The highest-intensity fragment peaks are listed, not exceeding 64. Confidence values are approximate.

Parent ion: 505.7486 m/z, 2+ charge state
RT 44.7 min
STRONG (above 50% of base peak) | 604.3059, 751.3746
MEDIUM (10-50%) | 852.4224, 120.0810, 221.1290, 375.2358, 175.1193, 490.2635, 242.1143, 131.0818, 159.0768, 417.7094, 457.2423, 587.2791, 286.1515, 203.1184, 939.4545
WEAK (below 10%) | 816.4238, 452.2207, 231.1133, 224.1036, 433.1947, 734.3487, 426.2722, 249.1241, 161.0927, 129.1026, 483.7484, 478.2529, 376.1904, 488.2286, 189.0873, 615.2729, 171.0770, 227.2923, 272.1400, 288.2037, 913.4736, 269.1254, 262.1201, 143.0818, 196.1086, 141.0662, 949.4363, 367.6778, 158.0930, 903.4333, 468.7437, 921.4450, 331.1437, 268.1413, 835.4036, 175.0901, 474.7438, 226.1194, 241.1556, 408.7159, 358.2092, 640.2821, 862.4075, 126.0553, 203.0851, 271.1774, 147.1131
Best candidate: ASTFNDSLR
Estimated probability: 0.99
Mods: none
Formula: C42H67N13O16
Calculated mass: 1009.4829 Da
Precursor mass error: -0.2 ppm
Peaks accounted for: [(604.3059, "y5"), (751.3746, "y6"), (852.4224, "y7"), (120.0810, "Imm-F"), (221.1290, "TF-CO internal"), (375.2358, "y3"), (175.1193, "y1"), (490.2635, "y4"), (242.1143, "b3-H2O"), (131.0818, "a2"), (159.0768, "b2"), (417.7094, "y7-H2O 2+"), (587.2791, "y5-NH3"), (939.4545, "y8"), (231.1133, "TF-H2O internal"), (734.3487, "y6-NH3"), (249.1241, "TF internal"), (161.0927, "ST-CO internal"), (376.1904, "y6 2+"), (189.0873, "ST internal"), (171.0770, "ST-H2O internal"), (288.2037, "y2"), (262.1201, "FN internal"), (141.0662, "b2-H2O"), (367.6778, "y6-NH3 2+"), (158.0930, "y1-NH3"), (921.4450, "y8-H2O"), (835.4036, "y7-NH3"), (358.2092, "y3-NH3"), (271.1774, "y2-NH3")]

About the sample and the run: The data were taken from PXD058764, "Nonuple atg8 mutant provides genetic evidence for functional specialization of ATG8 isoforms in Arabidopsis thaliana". Organism: Arabidopsis thaliana. Sample details: strain: Col-0; material: seedlings, 7-day-old; extract: streptavidin pull-down of biotinylated proteins, on-bead trypsin digest. Proteins were proteolysed with trypsin. Setup: Orbitrap Exploris 480, HCD.